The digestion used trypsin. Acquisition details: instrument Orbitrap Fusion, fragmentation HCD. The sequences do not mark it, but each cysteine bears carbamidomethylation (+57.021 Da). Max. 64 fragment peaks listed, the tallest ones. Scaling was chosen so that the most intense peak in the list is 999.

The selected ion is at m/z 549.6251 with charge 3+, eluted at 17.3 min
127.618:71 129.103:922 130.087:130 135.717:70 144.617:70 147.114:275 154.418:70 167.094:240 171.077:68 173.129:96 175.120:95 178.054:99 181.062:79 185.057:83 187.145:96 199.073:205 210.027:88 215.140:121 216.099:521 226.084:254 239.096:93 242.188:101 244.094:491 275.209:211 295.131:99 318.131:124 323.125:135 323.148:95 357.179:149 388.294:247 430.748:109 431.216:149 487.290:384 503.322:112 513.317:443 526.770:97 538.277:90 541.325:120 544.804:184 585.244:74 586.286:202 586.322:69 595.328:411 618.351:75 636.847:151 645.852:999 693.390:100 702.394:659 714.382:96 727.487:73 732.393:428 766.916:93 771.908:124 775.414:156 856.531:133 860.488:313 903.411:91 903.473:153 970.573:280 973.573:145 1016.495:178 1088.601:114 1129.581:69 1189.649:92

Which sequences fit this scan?
NELTTDIKNDDIKK
Conf.: 99%
Could also be: none

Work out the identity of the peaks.
y1-H2O = 129.103, y1-NH3 = 130.087, y1 = 147.114, LT-CO internal = 187.145, LT internal = 215.140, a2 = 216.099, b2-H2O = 226.084, IK internal = 242.188, b2 = 244.094, y2 = 275.209, TTD internal = 318.131, b3 = 357.179, y3 = 388.294, y7++ = 430.748, LTTD internal = 431.216, y8++ = 487.290, y4 = 503.322, y9++ = 544.804, y10-H2O++ = 586.322, y10++ = 595.328, y5 = 618.351, y11-H2O++ = 636.847, y11++ = 645.852, y12-H2O++ = 693.390, y12++ = 702.394, y6-H2O = 714.382, y6 = 732.393, y13++ = 766.916, y7 = 860.488, y8 = 973.573, y9 = 1088.601, y10 = 1189.649